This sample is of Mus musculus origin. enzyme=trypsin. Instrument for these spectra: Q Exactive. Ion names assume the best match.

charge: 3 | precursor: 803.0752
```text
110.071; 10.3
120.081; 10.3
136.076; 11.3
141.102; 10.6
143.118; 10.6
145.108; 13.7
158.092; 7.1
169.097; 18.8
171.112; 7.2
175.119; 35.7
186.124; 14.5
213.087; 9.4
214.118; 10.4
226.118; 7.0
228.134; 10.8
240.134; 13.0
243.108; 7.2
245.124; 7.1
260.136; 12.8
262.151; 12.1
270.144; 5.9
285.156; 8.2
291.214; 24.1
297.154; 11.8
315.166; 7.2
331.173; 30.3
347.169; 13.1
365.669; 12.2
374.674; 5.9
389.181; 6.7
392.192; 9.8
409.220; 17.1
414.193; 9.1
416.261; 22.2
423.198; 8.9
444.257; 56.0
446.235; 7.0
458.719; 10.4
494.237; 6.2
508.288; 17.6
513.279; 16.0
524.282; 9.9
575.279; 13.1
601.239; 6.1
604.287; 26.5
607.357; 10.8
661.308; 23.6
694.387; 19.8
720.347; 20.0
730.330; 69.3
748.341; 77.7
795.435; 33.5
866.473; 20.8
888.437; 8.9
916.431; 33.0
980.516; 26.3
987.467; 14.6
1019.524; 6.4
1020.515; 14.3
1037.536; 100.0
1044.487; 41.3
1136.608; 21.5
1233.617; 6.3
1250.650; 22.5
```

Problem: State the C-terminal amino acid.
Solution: It is arginine (R).

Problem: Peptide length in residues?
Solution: The peptide is 23 residues long.

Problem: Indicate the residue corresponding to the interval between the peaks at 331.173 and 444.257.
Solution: The observed gap, 113.084, agrees with the residue mass of leucine or isoleucine (L/I), 113.084.

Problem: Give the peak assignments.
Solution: 175.119 -> y1 | 262.151 -> y2 | 409.220 -> y3 | 508.288 -> y4 | 607.357 -> y5 | 694.387 -> y6 | 795.435 -> y7 | 866.473 -> y8 | 980.516 -> y9 | 1037.536 -> y10 | 1136.608 -> y11 | 1250.650 -> y12 | 260.136 -> b1 | 331.173 -> b2 | 444.257 -> b3 | 604.287 -> b4 | 661.308 -> b5 | 748.341 -> b6 | 916.431 -> b8 | 987.467 -> b9 | 1044.487 -> b10 | 158.092 -> y1-NH3 | 245.124 -> y2-NH3 | 392.192 -> y3-NH3 | 1019.524 -> y10-H2O | 1020.515 -> y10-NH3 | 1233.617 -> y12-NH3 | 730.330 -> b6-H2O | 416.261 -> a3 | 720.347 -> a6 | 888.437 -> a8 | 141.102 -> int. PA-CO | 143.118 -> int. GL-CO | 169.097 -> int. PA | 171.112 -> int. GL | 186.124 -> int. NV-CO | 214.118 -> int. NV | 228.134 -> int. LN | 240.134 -> int. PAA | 243.108 -> int. GNA | 285.156 -> int. GLN | 297.154 -> int. PAAG | 524.282 -> int. PAAGLN | 120.081 -> imm. F | 145.108 -> tag ion

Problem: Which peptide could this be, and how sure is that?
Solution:
* [+144.1021]-DAIC[+57.0215]GSPAAGLNVGNATSVVFSR (0.99)

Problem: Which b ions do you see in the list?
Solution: b1, b2, b3, b4, b5, b6, b8, b9 and b10.

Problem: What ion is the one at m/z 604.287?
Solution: m/z 604.287 is due to b4, that is, the first 4 residues (DAIC), charge 1+.

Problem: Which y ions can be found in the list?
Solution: y1, y2, y3, y4, y5, y6, y7, y8, y9, y10, y11 and y12.

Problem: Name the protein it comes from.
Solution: Cilia- and flagella-associated protein 52 (Cfap52, Q5F201), residues 146 to 168.